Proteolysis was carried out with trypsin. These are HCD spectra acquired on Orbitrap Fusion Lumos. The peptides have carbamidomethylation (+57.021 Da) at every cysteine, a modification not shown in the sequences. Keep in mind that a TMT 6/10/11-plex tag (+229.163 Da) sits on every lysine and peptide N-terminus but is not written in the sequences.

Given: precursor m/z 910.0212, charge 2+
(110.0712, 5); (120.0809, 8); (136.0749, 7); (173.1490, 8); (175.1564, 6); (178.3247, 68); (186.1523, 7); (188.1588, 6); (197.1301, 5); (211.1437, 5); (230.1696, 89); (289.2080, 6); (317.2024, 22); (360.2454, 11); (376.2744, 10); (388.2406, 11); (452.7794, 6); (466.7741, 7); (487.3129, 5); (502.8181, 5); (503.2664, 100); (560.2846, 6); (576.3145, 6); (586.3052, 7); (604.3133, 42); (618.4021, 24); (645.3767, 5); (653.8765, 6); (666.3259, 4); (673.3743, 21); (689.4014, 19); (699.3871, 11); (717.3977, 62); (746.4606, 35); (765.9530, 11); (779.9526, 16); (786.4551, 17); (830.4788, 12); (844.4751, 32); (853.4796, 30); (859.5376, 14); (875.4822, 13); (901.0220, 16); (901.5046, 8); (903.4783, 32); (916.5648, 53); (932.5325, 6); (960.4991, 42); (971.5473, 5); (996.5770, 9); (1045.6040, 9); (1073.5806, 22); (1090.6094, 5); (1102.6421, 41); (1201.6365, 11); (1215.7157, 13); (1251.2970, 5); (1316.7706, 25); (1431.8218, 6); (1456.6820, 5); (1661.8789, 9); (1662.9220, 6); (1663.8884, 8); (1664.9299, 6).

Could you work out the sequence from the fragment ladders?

Taking the precursor at m/z 910.0212 with its charge of 2+, we get a neutral mass of 1818.028 Da.

The y series goes from the C-terminus, and its starting value is water plus a proton (19.018):
y(n) 618.4021: +599.3843 = unidentified residues
y(n) 746.4606: +128.0585 = Q
y(n) 859.5376: +113.0770 = L/I
y(n) 916.5648: +57.0272 = G
y(n) 1102.6421: +186.0773 = W
y(n) 1316.7706: +214.1285 = a gap that may be L/I + T (this step gives no order)
Final y -> MH+: 502.26 = a gap that may be C(+57.02) + L/I, or S + W, after taking off the terminal +229.16 (this step gives no order)

The b ladder begins at 1.007 (a proton) and is read from the N-terminus:
b1 317.2024: +316.1951 = S with the terminal +229.16
b2 388.2406: +71.0382 = A
b3 503.2664: +115.0258 = D
b4 604.3133: +101.0469 = T
b5 717.3977: +113.0844 = L/I
b6 903.4783: +186.0806 = W
b7 960.4991: +57.0208 = G
b8 1073.5806: +113.0815 = L/I
b9 1201.6365: +128.0559 = Q
Between the last b ion and the whole peptide (MH+ - H2O): 599.39 = unidentified residues

Partial sequence: SADTLWGLQ[gap 599.3843]. L stands for leucine or isoleucine, which have the same mass.

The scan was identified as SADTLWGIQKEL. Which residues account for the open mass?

599.3843 Da is K[TMT6plex]EL, whose residues add up to 599.385.
Calculated mass 1818.029 Da; observed 1818.028 Da.

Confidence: secure
Fragment matches:
intact tag: 230.1696
a1: 289.2080
b1: 317.2024
a2: 360.2454
b2: 388.2406
b3: 503.2664
a4: 576.3145
b4-H2O: 586.3052
b4: 604.3133
y3: 618.4021
a5: 689.4014
b5-H2O: 699.3871
b5: 717.3977
y4: 746.4606
b10++: 779.9526
b11++: 844.4751
y5: 859.5376
a6: 875.4822
precursor-H2O++: 901.0220
precursor-NH3++: 901.5046
b6: 903.4783
y6: 916.5648
b7: 960.4991
b8: 1073.5806
y7: 1102.6421
b9: 1201.6365
y9: 1316.7706